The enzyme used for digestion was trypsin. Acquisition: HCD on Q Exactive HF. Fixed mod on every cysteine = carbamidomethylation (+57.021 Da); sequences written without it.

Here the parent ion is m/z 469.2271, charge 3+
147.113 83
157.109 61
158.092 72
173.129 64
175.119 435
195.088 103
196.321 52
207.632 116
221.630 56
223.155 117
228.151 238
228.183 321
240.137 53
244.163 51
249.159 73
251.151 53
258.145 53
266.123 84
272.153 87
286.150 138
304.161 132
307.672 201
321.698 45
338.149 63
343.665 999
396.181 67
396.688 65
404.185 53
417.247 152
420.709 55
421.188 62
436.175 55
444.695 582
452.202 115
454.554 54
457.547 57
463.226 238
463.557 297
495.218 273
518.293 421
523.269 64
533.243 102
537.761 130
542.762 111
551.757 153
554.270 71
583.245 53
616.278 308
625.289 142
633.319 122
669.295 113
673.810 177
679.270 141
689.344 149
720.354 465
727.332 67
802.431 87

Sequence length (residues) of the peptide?
It has 11 residues.

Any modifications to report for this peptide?
No, none.

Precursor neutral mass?
1404.659 Da, found by subtracting 1.00728 from the m/z and multiplying the difference by 3.

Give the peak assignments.
y1 +R at 175.12 | y2 +E at 304.16 | y3 +L at 417.25 | y4 +T at 518.29 | y5 +D at 633.32 | y6 +S at 720.35 | y10^2 at 625.29 | b2^2 +RR at 157.11 | b3^2 +E at 221.63 | b4^2 +E at 286.15 | b5^2 +D at 343.67 | b7^2 +SD at 444.70 | b8^2 +T at 495.22 | b9^2 +L at 551.76 | b10^2 +E at 616.28 | y1-NH3 at 158.09 | b4-NH3 at 554.27 | b5-NH3 at 669.30 | b7-NH3^2 at 436.18 | b9-H2O^2 at 542.76 | p-H2O^3 at 463.23 | p-NH3^3 at 463.56

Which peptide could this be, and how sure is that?
RREEDSDTLER, high, 99%

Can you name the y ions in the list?
y1, y2, y3, y4, y5, y6 and y10.